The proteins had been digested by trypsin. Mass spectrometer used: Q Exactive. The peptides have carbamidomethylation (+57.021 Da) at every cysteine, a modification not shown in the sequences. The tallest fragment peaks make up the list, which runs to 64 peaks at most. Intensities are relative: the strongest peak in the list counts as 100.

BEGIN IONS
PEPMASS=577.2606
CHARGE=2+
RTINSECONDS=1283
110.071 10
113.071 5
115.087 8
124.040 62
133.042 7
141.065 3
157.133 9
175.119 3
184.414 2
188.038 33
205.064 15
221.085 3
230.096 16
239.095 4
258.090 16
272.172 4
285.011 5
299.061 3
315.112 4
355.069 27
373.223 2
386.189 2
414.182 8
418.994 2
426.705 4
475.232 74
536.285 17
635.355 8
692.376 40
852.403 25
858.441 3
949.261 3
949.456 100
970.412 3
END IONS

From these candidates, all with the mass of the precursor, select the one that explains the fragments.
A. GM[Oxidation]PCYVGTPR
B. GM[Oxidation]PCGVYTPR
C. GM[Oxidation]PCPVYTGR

B

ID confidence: 0.99
Explained peaks: imm. C(cam) = 133.04; b2-64 = 141.07; y1 = 175.12; b2 = 205.06; int PC-28 = 230.10; int PC = 258.09; y2 = 272.17; int PCG = 315.11; y3 = 373.22; int PCGV = 414.18; y7^2 = 426.71; y8^2 = 475.23; y4 = 536.29; y5 = 635.36; y6 = 692.38; y7 = 852.40; y8 = 949.46